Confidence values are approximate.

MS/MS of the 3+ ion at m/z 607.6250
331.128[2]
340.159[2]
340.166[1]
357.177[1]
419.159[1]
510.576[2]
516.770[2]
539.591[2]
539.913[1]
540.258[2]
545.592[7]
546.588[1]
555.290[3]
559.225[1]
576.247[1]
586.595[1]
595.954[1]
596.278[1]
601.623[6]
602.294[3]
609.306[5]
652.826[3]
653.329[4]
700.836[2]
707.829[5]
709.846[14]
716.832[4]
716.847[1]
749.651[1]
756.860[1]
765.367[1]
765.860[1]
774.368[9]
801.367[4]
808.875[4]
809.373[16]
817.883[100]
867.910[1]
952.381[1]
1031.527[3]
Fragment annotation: 340.159 y3; 555.290 y5; 1031.527 y9; 609.306 y10^2; 652.826 y11^2; 709.846 y12^2; 774.368 y13^2; 817.883 y14^2; 545.592 y14^3; 700.836 y12-H2O^2; 765.367 y13-H2O^2; 765.860 y13-NH3^2; 808.875 y14-H2O^2; 809.373 y14-NH3^2; 801.367 b14-NH3^2; 601.623 precursor-H2O^3; 331.128 SEN internal; 653.329 y11^2 13C
Proposed sequence: SVSENSWSNFKSKHPS
Reliability: 99%
Modified residues: none
Precursor error: +2.3 ppm
Share of listed intensity explained: 83%
Backbone bonds with an ion: 8 of 15
Source protein: Seminal vesicle secretory protein 5 (Svs5, P30933)
Taxon: Mus musculus
Observed mass: 1819.853 Da

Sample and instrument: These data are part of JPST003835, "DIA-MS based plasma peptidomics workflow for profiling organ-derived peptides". In terms of species, the sample is from Mus musculus. Recorded for this sample: material: muscle; extract: endogenous peptide extract. The peptides were analyzed without enzymatic digestion. Instrument for these spectra: timsTOF HT.